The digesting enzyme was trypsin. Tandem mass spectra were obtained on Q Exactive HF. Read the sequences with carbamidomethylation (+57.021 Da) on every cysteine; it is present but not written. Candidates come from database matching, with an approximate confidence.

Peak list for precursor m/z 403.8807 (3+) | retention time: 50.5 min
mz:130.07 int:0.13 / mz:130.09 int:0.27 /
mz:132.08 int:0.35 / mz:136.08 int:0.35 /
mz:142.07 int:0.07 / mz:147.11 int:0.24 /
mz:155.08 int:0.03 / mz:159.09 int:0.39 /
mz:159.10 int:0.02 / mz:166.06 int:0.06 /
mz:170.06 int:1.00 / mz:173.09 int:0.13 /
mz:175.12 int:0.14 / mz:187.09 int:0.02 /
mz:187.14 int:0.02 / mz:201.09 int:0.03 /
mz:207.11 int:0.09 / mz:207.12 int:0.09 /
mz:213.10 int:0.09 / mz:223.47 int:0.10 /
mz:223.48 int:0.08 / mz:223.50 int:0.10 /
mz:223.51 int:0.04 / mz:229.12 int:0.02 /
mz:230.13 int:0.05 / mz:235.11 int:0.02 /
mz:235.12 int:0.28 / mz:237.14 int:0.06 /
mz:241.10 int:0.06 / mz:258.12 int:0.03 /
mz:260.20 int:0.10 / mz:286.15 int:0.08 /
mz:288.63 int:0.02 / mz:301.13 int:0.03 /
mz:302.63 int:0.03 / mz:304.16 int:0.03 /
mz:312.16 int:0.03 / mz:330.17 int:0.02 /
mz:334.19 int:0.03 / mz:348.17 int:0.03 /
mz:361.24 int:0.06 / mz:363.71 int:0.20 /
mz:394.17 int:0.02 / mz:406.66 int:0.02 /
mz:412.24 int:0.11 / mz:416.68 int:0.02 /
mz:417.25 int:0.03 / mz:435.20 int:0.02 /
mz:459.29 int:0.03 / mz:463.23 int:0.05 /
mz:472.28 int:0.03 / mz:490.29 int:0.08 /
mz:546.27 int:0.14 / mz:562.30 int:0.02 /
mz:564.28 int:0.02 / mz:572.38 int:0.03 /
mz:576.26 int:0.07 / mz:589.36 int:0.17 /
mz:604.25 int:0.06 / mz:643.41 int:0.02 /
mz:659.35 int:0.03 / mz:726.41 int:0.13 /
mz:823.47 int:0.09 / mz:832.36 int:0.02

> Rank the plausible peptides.
WAEPHVETIK
Probability correct: 0.99

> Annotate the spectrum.
130.09: y1-NH3 | 147.11: y1 | 159.09: imm W | 230.13: a2 | 237.14: y4-NH3++ | 258.12: b2 | 260.20: y2 | 312.16: internal VET-H2O | 330.17: internal VET | 334.19: internal PHV | 361.24: y3 | 363.71: y6++ | 412.24: y7++ | 435.20: internal AEPH | 463.23: internal EPHV | 472.28: y4-H2O | 490.29: y4 | 564.28: internal PHVET | 589.36: y5 | 726.41: y6 | 823.47: y7

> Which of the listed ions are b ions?
b2.